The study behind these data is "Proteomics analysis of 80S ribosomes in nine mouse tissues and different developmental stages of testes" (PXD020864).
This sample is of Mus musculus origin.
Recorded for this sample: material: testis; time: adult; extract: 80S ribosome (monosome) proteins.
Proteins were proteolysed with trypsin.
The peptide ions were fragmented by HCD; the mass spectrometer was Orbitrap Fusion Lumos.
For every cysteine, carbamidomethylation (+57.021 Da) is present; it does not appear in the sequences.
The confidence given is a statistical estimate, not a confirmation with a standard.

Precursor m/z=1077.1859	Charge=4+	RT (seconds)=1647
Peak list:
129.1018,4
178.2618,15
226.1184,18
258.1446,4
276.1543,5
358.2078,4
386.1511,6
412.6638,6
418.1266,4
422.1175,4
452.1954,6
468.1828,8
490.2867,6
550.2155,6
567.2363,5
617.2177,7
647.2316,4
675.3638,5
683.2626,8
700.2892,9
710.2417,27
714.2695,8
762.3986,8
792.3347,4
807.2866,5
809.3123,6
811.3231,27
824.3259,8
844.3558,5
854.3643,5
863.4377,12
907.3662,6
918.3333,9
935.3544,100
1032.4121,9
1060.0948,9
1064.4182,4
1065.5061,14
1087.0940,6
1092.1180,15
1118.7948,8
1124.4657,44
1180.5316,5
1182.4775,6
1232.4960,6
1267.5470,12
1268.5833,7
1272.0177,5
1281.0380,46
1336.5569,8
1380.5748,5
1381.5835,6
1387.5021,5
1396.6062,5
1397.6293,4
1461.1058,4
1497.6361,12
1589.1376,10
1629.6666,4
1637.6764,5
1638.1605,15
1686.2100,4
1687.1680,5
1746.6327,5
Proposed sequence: KCTCCPQPPPCCAQPTCCSSENKTESDSDTSGQTLEK
Assignment confidence: secure
Mods: only the fixed ones
Mass error: -0.2 ppm
Share of listed intensity explained: 72%
From protein: Sperm mitochondrial-associated cysteine-rich protein (Smcp, P15265)
Residues: 85-121
Taxon: Mus musculus
Order not fixed by the main ion series: K1-C4, P10-C12, T16-K23, S28-D29, G32-Q33, T34-L35, E36-K37
Fragment annotation: 129.10 y1-H2O; 226.12 internal PQ; 258.14 y2-H2O; 276.15 y2; 386.15 internal CPQ; 422.12 internal CTC; 452.20 internal PPPC; 468.18 b7++; 490.29 y4; 550.22 b4; 617.22 internal PCCAQ; 675.36 y6; 683.26 internal PPPCCA; 710.24 b5; 714.27 internal PPCCAQ; 762.40 y7; 807.29 b6; 809.31 b13++; 854.36 y23+++; 863.44 y8; 918.33 b7-NH3; 935.35 b7; 1032.41 b8; 1065.51 y10; 1092.12 y29+++; 1124.47 y30+++; 1180.53 y11; 1232.50 y22++; 1267.55 y12; 1272.02 y23-H2O++; 1281.04 y23++; 1336.56 y24-NH3++; 1380.57 y25++; 1396.61 y13; 1497.64 y14; 1589.14 y28++; 1637.68 y29++; 1686.21 y30++